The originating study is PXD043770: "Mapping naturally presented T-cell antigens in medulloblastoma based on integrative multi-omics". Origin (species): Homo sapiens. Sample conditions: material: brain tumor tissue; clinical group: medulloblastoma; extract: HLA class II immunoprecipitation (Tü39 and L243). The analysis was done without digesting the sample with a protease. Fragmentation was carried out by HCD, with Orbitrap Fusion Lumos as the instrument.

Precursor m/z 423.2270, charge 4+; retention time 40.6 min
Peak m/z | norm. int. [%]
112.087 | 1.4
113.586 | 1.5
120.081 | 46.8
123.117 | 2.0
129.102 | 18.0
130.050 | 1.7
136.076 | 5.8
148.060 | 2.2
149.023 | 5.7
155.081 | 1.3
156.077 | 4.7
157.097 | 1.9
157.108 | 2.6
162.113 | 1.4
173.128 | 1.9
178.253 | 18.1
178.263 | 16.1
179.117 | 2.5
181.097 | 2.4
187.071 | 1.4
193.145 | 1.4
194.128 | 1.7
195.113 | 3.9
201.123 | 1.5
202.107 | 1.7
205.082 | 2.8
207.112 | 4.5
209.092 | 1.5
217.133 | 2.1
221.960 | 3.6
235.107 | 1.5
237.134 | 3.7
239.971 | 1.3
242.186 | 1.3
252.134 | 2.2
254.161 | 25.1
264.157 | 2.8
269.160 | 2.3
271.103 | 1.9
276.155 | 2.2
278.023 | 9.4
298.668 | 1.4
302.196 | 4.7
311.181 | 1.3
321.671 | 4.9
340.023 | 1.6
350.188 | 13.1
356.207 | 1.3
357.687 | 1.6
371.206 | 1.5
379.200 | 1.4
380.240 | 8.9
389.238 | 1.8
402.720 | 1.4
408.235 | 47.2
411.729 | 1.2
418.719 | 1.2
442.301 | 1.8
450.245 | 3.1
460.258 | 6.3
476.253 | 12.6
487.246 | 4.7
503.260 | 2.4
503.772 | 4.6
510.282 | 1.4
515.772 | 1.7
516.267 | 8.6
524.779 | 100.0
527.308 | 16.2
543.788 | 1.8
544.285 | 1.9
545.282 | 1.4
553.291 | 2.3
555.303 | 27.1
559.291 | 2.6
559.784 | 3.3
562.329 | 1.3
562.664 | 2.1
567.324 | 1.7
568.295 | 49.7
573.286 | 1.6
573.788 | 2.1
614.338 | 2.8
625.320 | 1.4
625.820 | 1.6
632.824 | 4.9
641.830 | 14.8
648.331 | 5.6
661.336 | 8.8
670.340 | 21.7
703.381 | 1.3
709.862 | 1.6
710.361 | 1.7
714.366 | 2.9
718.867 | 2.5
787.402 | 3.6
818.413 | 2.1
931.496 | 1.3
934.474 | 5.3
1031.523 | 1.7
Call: RPPGFSPFRSSRIGE
Certainty: 99%
Close rivals: none close
Chemical formula: C75H116N24O21
Error: +2.5 ppm
Matched intensity: 71%
Cleavages seen: 10 of 14
Observed mass: 1688.879 Da
Fragment annotation:
112.087 → imm R-NH3
120.081 → imm F
130.050 → y1-H2O
148.060 → y1
155.081 → internal-PG
187.071 → y2-H2O
195.113 → internal-PP
205.082 → y2
207.112 → internal-FS-CO
235.107 → internal-FS
237.134 → b2-NH3
252.134 → internal-PPG
254.161 → b2
321.671 → b6++
350.188 → y9+++
379.200 → y10+++
380.240 → a4
402.720 → y7++
408.235 → b4
418.719 → p-H2O++++
476.253 → y8++
515.772 → y9-H2O++
516.267 → y9-NH3++
524.779 → y9++
527.308 → a5
555.303 → b5
559.291 → y10-H2O++
559.784 → y10-NH3++
568.295 → y10++
632.824 → y11-H2O++
641.830 → y11++
648.331 → y6
661.336 → y12-H2O++
670.340 → y12++
709.862 → y13-H2O++
710.361 → y13-H2O++ isotope
718.867 → y13++
787.402 → y7-NH3
934.474 → y8-NH3
1031.523 → y9-NH3